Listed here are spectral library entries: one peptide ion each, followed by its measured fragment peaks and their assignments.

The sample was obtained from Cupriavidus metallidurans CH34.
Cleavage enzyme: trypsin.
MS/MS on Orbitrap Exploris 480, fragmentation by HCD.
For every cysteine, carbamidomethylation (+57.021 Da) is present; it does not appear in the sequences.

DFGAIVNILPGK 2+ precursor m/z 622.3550
235.11 [100] a2
301.19 [95] y3
320.12 [61] b3
339.16 [36]
263.10 [32] b2
327.20 [27] internal IVN
962.49 [26]
391.16 [24] b4
173.13 [20]
147.11 [19] y1
136.08 [18]
204.13 [16] y2
197.13 [13]
414.27 [13] y4
200.14 [12] internal NI-CO
242.15 [12] internal GAI
740.47 [11] y7
225.12 [11]
214.12 [11] internal VN
228.13 [11] internal NI
175.12 [11]
159.09 [10]
175.09 [10]
130.09 [9] y1-NH3
481.75 [9]
186.12 [8] y2-H2O
205.10 [8] internal FG
310.18 [8]
341.22 [8] internal NIL
718.37 [8]
201.12 [7]
183.15 [7]
202.08 [7]
888.44 [7]
455.27 [7]
143.12 [7]
479.21 [6]
641.40 [6] y6
285.20 [6]
398.29 [6]
173.09 [6]
155.08 [6] internal PG
504.25 [6] b5
437.09 [6]
254.98 [6]
357.18 [5]
847.43 [5]
854.46 [5]
157.13 [5]
179.65 [5]
Probability: 99%

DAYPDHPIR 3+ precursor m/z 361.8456
136.08 [100] imm. Y
385.26 [58] y3
159.08 [45] a2
522.31 [39] y4
367.70 [36] y6^2
129.10 [29]
175.12 [23] y1
261.66 [22] y4^2
637.34 [19] y5
358.70 [14] y6-H2O^2
187.07 [12] b2
141.07 [12]
350.15 [11] b6^2
141.10 [10]
147.11 [9]
734.40 [9] y6
213.09 [8] internal PD
130.09 [7]
207.11 [7]
294.17 [7]
169.10 [6]
185.09 [6] internal PD-CO
136.09 [6]
253.09 [5] internal DH
287.10 [5]
373.26 [5]
319.18 [5] y5^2
195.08 [5]
159.09 [4]
187.14 [4]
449.24 [4] y7^2
119.05 [4]
235.12 [4] internal HP
193.13 [4] y3^2
310.17 [4] y5-H2O^2
260.20 [4]
377.15 [4]
183.15 [4]
225.10 [3]
124.87 [3]
191.97 [3]
Probability: 99%

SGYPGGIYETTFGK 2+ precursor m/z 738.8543
199.18 [100]
1249.62 [36]
1072.54 [33] y10
1169.57 [32] y11
845.40 [31] y7
322.15 [30]
297.19 [28]
212.10 [28] internal PGG
585.31 [28] y11^2
331.20 [27]
1006.53 [26]
227.17 [23]
1005.53 [23]
1015.52 [21] y9
244.09 [20]
846.43 [20]
1248.62 [18]
204.13 [18] y2
434.23 [18]
717.31 [17]
350.15 [17]
847.45 [16]
319.20 [16]
342.20 [16]
155.08 [15]
682.34 [15] y6
325.19 [15] internal PGGI
585.80 [14]
235.11 [14]
918.50 [14]
534.30 [14]
175.12 [13]
553.30 [13] y5
159.09 [12]
479.18 [12]
260.20 [12]
533.29 [12]
351.20 [12] y3
776.42 [12]
313.11 [11]
375.22 [9]
305.13 [9]
293.11 [9]
171.11 [8]
218.15 [8]
207.11 [8]
1004.53 [8]
460.26 [8]
716.32 [8]
159.11 [8]
452.25 [8] y4
201.12 [7]
1117.56 [7]
216.10 [7]
892.35 [7]
647.38 [7]
201.09 [7]
917.49 [7]
641.21 [7]
1116.57 [7]
1062.50 [7]
988.50 [7]
1134.57 [6]
537.23 [6]
Probability: 99%

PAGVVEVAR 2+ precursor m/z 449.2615
729.42 [100] y7
800.46 [91] y8
141.10 [78] a2
129.10 [65]
573.33 [47] y5
175.12 [46] y1
226.12 [41] b3
169.10 [40] b2
156.08 [39]
110.07 [34]
120.08 [31]
136.08 [25]
297.19 [22] a4
474.27 [17] y4
187.11 [17]
147.11 [15]
272.17 [14]
345.22 [13] y3
614.36 [13]
325.19 [13] b4
672.40 [12] y6
229.12 [11] internal VE
215.14 [10]
130.09 [10]
283.11 [10]
385.21 [9] internal GVVE
472.29 [9]
499.34 [9]
173.13 [9]
227.12 [8]
514.27 [8]
770.45 [8]
328.19 [8] y3-NH3
102.05 [8] imm. E
228.14 [8] internal AGV
204.13 [8]
422.24 [7]
183.11 [7]
219.11 [7]
130.07 [7]
101.07 [7]
444.30 [7]
342.13 [7]
159.09 [6]
201.12 [6] internal VE-CO
712.39 [6] y7-NH3
400.27 [6]
158.09 [6] y1-NH3
613.34 [6]
200.14 [6]
155.08 [6]
588.31 [5]
159.11 [5]
199.18 [5]
112.09 [5] imm. R-NH3
171.15 [5]
255.14 [5]
199.11 [5]
213.09 [5]
250.17 [5]
193.10 [5]
260.20 [5]
620.33 [5]
343.21 [5]
Probability: 99%